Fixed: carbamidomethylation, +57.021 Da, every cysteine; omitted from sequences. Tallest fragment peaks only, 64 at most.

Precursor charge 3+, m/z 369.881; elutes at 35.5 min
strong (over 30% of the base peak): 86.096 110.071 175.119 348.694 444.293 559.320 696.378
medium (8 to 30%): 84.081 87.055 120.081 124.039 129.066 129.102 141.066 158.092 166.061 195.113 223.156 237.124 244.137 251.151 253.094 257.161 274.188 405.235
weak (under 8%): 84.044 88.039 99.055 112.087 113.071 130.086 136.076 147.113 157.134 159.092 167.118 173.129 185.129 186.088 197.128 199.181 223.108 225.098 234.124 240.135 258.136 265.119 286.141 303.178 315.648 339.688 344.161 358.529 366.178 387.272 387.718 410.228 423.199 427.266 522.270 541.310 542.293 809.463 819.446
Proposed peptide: NALIHDGLVR
Confidence in the match: high
PTMs: none | Matched intensity: 71% | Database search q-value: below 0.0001 | Source protein: 40S ribosomal protein S12 (RPS12, A0A125YN63) | Position in protein: 34-43 | Taxon: Toxoplasma gondii | Order taken from the database: N1-A2
Ions assigned: 348.694 is y6(2+); 559.320 is y5; 110.071 is imm H; 86.096 is imm L/I; 444.293 is y4; 696.378 is y6; 175.119 is y1; 158.092 is a2; 274.188 is y2; 405.235 is y7(2+); 251.151 is internal IH; 87.055 is a1; 253.094 is internal HD; 257.161 is y2-NH3; 223.156 is internal IH-CO; 157.134 is internal AL-CO; 339.688 is y6-H2O(2+); 387.272 is y3; 286.141 is internal DGL; 88.039 is imm D; 809.463 is y7; 423.199 is internal IHDG; 186.088 is b2; 366.178 is internal IHD; 185.129 is internal AL; 112.087 is imm R-NH3; 541.310 is y5-H2O; 225.098 is internal HD-CO; 427.266 is y4-NH3; 542.293 is y5-NH3

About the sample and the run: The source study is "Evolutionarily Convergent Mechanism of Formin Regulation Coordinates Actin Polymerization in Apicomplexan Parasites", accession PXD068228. This sample is of Toxoplasma gondii ME49 origin. The sample: strain: ME49; extract: in-gel tryptic digest. Peptides were generated by digestion with trypsin. The data come from Orbitrap Eclipse.